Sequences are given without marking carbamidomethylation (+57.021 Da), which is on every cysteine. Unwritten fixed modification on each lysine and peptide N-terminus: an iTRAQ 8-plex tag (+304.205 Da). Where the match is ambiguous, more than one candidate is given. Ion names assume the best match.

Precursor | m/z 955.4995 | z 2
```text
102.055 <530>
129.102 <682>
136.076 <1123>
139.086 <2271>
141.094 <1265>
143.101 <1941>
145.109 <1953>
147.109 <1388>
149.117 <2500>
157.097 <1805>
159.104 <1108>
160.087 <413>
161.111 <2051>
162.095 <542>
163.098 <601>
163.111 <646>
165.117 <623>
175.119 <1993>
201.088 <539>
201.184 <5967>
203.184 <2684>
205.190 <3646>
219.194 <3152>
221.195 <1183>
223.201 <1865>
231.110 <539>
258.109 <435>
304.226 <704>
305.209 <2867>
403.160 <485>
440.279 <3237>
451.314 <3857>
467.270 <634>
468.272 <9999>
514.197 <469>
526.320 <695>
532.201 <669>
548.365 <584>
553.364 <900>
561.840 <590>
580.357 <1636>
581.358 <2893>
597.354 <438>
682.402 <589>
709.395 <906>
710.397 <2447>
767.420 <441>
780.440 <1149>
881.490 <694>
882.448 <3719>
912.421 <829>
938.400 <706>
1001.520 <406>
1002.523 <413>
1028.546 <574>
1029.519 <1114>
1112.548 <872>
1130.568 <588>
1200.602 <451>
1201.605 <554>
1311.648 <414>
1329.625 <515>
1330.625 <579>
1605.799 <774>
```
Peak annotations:
451.314 y1 +K
580.357 y2 +E
709.395 y3 +E
780.440 y4 +A
881.490 y5 +T
1028.546 y6 +F
1200.602 y8 +GD
1329.625 y9 +E
468.272 b1 +Y
581.358 b2 +I
710.397 b3 +E
767.420 b4 +G
882.448 b5 +D
1029.519 b6 +F
1130.568 b7 +T
1201.605 b8 +A
1330.625 b9 +E
1311.648 y9-H2O
1112.548 b7-H2O
440.279 a1
553.364 a2
682.402 a3
1001.520 a6
201.088 int(AE)
102.055 immonium E
136.076 immonium Y
305.209 whole tag
1002.523 a6 iso1
Peptide call: YIEGDFTAEEK (very high, 99%)
PTMs: only the fixed ones
Monoisotopic mass: 1908.9930 Da
Error: -4.5 ppm
Explained intensity: 47%
Bond coverage: 10 of 10
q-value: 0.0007

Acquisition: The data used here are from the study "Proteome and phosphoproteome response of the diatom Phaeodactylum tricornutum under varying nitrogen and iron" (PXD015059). Organism of origin: Phaeodactylum tricornutum. Conditions of this sample: material: cells. Protease for the digest: trypsin. Acquisition instrument: LTQ Orbitrap Velos.